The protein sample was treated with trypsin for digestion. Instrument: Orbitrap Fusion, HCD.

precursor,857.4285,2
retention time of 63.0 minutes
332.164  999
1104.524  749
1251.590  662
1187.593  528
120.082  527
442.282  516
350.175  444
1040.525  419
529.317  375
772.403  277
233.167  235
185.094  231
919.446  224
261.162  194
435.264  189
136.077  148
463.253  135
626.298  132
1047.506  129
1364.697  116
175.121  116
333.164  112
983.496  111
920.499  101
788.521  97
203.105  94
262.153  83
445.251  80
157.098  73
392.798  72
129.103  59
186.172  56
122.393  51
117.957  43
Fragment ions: 175.121 y1 +R, 442.282 y4 +PGL, 529.317 y5 +S, 772.403 y7 +NE, 919.446 y8 +M[Oxidation], 1047.506 y9 +Q, 1104.524 y10 +G, 1251.590 y11 +F, 626.298 y11²⁺, 1364.697 y12 +I, 203.105 b2 +TT, 350.175 b3 +F, 463.253 b4 +I, 983.496 y9-CH4SO, 1040.525 y10-CH4SO, 1187.593 y11-CH4SO, 185.094 b2-H2O, 332.164 b3-H2O, 445.251 b4-H2O, 435.264 a4, 233.167 int. FI-CO, 261.162 int. FI, 120.082 immonium F
Call: TTFIFGQM[Oxidation]NESPGLR, probability 0.99
Modified residues: oxidation on M8
Molecular formula: C75H116N20O24S
Share of listed intensity explained: 89%
Backbone bonds with an ion: 10 of 14
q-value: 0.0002
Order not fixed by the main ion series: N9-E10, P12-L14